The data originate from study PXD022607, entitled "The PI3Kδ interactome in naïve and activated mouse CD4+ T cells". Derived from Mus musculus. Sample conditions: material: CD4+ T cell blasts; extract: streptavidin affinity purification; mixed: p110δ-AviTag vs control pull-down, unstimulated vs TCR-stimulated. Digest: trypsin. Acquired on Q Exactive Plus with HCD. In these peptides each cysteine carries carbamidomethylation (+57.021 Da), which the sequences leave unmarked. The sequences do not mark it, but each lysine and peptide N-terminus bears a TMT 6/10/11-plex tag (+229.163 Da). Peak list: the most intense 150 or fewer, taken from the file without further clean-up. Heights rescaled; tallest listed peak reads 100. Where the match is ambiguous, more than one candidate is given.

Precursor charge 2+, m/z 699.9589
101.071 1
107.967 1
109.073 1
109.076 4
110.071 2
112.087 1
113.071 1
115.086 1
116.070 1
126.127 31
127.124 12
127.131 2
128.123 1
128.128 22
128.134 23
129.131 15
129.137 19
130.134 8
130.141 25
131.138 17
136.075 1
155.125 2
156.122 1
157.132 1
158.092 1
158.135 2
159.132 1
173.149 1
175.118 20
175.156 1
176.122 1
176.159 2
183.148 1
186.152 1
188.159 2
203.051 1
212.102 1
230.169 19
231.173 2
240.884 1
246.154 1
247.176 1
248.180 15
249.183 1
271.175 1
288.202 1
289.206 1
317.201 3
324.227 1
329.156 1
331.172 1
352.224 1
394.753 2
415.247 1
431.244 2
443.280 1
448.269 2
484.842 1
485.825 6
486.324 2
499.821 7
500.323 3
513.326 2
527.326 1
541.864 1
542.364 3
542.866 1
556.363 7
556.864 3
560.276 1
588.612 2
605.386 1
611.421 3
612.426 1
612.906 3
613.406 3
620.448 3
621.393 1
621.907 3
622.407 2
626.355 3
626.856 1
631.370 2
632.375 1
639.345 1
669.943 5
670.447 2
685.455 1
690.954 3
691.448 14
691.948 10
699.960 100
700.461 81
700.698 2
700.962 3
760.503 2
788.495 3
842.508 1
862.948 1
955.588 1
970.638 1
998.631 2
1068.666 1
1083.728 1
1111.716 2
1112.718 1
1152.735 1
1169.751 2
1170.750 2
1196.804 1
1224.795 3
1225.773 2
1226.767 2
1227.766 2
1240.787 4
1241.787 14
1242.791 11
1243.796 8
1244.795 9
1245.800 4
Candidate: SNKPIILR - 98%
Calculated mass: 1397.9124 Da
Precursor mass error: -6.5 ppm
Protein's organism: Mus musculus
Identified fragments: 112.087 imm(R-NH3), 126.127 tag reporter, 127.124 tag reporter, 127.131 tag reporter, 128.123 tag reporter, 128.128 tag reporter, 128.134 tag reporter, 129.131 tag reporter, 129.137 tag reporter, 130.134 tag reporter, 130.141 tag reporter, 131.138 tag reporter, 158.092 y1-NH3, 175.118 y1, 176.122 y1 isotope, 230.169 intact tag, 231.173 intact tag isotope, 271.175 y2-NH3, 288.202 y2, 289.206 a1, 317.201 b1, 324.227 int(PII), 431.244 b2, 443.280 b4^2, 484.842 y6^2, 499.821 b5^2, 500.323 b5^2 isotope, 541.864 y7^2, 556.363 b6^2, 556.864 b6^2 isotope, 611.421 y5, 612.426 y5 isotope, 612.906 b7^2, 613.406 b7^2 isotope, 690.954 parent-H2O^2, 691.448 parent-NH3^2, 691.948 parent-NH3^2 isotope, 699.960 parent^2, 700.461 parent^2 isotope, 700.962 parent^2 2nd isotope, 760.503 a3, 788.495 b3, 970.638 a5, 998.631 b5, 1083.728 a6, 1111.716 b6, 1112.718 b6 isotope, 1196.804 a7, 1224.795 b7